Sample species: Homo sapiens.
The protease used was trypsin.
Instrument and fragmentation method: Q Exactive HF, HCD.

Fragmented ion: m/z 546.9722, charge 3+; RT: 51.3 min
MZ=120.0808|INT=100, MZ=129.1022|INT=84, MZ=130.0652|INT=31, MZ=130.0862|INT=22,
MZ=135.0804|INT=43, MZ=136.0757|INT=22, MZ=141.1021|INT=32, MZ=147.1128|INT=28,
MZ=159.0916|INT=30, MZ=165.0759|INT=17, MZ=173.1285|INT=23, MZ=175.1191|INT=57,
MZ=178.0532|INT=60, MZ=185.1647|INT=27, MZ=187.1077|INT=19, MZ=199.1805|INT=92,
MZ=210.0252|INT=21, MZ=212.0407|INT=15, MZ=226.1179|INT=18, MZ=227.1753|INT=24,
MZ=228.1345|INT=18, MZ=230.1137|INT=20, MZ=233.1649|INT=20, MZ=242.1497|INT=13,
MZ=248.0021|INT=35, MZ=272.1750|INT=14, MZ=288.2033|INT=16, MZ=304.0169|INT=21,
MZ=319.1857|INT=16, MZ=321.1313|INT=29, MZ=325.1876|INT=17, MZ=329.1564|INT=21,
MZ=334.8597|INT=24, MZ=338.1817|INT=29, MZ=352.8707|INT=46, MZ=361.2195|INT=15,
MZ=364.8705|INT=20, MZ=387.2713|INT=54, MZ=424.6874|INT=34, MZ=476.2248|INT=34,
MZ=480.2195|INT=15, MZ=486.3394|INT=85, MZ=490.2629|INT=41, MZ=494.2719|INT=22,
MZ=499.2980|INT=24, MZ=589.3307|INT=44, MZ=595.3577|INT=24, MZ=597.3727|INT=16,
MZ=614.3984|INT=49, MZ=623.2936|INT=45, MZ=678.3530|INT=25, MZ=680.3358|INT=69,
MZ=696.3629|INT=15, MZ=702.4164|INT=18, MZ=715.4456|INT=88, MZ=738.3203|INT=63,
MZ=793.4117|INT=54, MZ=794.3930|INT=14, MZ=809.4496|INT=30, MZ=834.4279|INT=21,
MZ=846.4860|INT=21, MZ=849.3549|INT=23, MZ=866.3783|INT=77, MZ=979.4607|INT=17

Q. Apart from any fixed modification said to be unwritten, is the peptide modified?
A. None to report.

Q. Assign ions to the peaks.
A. 715.4456 is y6, 486.3394 is y4, 680.3358 is b7, 175.1191 is y1, 387.2713 is y3, 614.3984 is y5, 338.1817 is b3, 173.1285 is a2, 494.2719 is b5, 846.4860 is y7, 288.2033 is y2, 597.3727 is y5-NH3

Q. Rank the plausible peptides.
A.
* SIHGVGELMTQVVLR | 99%

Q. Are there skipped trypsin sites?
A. No.

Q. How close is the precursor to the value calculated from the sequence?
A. Calculated m/z 546.9714 implies an error of +1.5 ppm.

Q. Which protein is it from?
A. Inositol 1,4,5-trisphosphate-gated calcium channel ITPR1 (ITPR1, Q14643), residues 933 to 947.